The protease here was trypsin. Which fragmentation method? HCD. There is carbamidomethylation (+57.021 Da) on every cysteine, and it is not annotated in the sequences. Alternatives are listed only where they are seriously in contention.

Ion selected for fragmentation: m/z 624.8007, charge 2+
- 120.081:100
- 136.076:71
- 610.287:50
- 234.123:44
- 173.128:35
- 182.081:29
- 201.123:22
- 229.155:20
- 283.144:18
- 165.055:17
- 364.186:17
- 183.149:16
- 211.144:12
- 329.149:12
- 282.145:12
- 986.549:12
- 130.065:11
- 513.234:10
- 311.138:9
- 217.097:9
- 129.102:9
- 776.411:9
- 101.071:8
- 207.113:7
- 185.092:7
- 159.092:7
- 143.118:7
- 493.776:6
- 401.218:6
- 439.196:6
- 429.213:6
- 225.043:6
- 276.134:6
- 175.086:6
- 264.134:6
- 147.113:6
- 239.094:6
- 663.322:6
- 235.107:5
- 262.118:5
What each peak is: 101.07 -> Imm-Q, 120.08 -> Imm-F, 136.08 -> Imm-Y, 173.13 -> a2, 182.08 -> y1, 185.09 -> int(PS), 201.12 -> b2, 207.11 -> int(SF-28), 217.10 -> int(SF-18), 235.11 -> int(SF), 264.13 -> int(PPS-18), 276.13 -> int(FQ), 282.15 -> int(PPS), 311.14 -> y2-18, 329.15 -> y2, 364.19 -> b3, 429.21 -> int(PPSF), 439.20 -> int(YFQ), 513.23 -> y4, 610.29 -> y5
Proposed peptide: SIYFQPPSFY
Confidence in the match: 0.99
Lower-ranked matches: none close
Modified residues: none; Molecular formula: C63H81N11O16; Error: +0.5 ppm; Cleavages seen: 6 of 9; Specificity: one end was not made by the enzyme